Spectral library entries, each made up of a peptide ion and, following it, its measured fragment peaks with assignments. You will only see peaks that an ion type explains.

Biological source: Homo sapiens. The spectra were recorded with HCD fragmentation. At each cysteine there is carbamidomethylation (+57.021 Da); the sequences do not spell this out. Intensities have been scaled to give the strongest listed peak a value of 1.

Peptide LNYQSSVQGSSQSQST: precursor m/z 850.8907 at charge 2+
120.067   0.13 "y1"
136.077   0.18 "Imm-Y"
189.089   0.25 "y2-H2O"
198.089   0.18 "internal-QS-H2O"
207.099   0.28 "y2"
211.109   0.13 "b2-NH3"
216.100   0.81 "internal-QS"
228.136   1.00 "b2"
285.122   0.14 "internal-QSS-H2O"
292.131   0.31 "internal-YQ"
303.132   0.23 "internal-QSS"
317.148   0.22 "y3-H2O"
335.160   0.18 "y3"
360.154   0.13 "internal-QGSS"
391.201   0.44 "b3"
404.179   0.13 "y4-H2O"
406.175   0.18 "internal-NYQ"
422.191   0.25 "y4"
431.195   0.11 "internal-SQSQ"
502.232   0.18 "b4-NH3"
519.261   0.30 "b4"
589.269   0.12 "b5-NH3"
606.293   0.20 "b5"
637.286   0.16 "y6"
675.314   0.18 "b6-H2O"
693.326   0.12 "b6"
763.331   0.13 "y8-H2O"
774.389   0.25 "b7-H2O"
775.375   0.28 "b7-NH3"
781.338   0.31 "y8"
792.393   0.17 "b7"
891.387   0.24 "y9-H2O"
902.444   0.11 "b8-H2O"
909.397   0.42 "y9"
920.454   0.17 "b8"
977.469   0.11 "b9"
ID confidence: fairly high

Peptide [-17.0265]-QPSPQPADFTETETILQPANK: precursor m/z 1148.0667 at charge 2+
120.081   0.03 "Imm-F"
129.103   0.02 "y1-H2O"
147.113   0.02 "y1"
169.096   0.03 "internal-PA"
185.094   0.03 "internal-PS"
226.119   0.25 "internal-PQ"
261.157   0.05 "y2"
283.142   0.06 "internal-PAN"
284.125   0.03 "internal-PAD"
313.153   0.23 "internal-SPQ"
332.194   0.03 "y3"
394.213   0.03 "internal-PQPA"
410.205   0.16 "internal-PSPQ"
412.217   0.02 "y4-NH3"
429.248   1.00 "y4"
521.238   0.26 "b5"
540.283   0.13 "y5-NH3"
557.305   0.05 "y5"
670.385   0.20 "y6"
689.336   0.17 "b7"
783.467   0.04 "y7"
786.345   0.04 "b8-H2O"
804.357   0.09 "b8"
884.523   0.04 "y8"
887.963   0.03 "y16²⁺"
951.427   0.04 "b9"
1114.614   0.03 "y10"
1282.569   0.04 "b12"
1344.717   0.06 "y12"
1491.792   0.04 "y13"
1774.907   0.12 "y16"
ID confidence: high

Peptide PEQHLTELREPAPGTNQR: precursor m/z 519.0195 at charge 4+
110.072   0.17 "Imm-H"
175.119   0.12 "y1"
199.108   0.15 "a2"
227.103   0.17 "b2"
246.614   0.16 "b4²⁺"
303.156   0.08 "b5²⁺"
327.670   0.25 "y6-H2O²⁺"
336.675   0.78 "y6²⁺"
353.680   0.08 "b6²⁺"
355.161   0.24 "b3"
411.879   0.21 "b10³⁺"
417.220   0.25 "y3"
444.230   0.30 "b11³⁺"
464.226   0.19 "a4"
467.909   0.21 "b12³⁺"
492.220   0.53 "b4"
514.517   0.11 "prec-H2O⁴⁺"
514.764   0.12 "prec-NH3⁴⁺"
557.280   0.11 "y5-H2O"
575.290   0.90 "y5"
605.303   0.10 "b5"
608.309   0.09 "b10-H2O²⁺"
617.315   0.35 "b10²⁺"
619.834   0.22 "y11²⁺"
654.333   0.18 "y6-H2O"
665.840   0.16 "b11²⁺"
672.343   1.00 "y6"
675.353   0.08 "y12-H2O²⁺"
684.354   0.31 "y12²⁺"
692.353   0.13 "b12-H2O²⁺"
701.360   0.67 "b12²⁺"
725.875   0.11 "y13-H2O²⁺"
726.377   0.18 "y13-H2O²⁺+i"
734.878   0.85 "y13²⁺"
778.396   0.07 "b14²⁺"
778.902   0.07 "b14²⁺+i"
782.415   0.08 "y14-H2O²⁺"
791.422   0.23 "y14²⁺"
840.434   0.12 "y8"
859.950   0.07 "y15²⁺"
ID confidence: high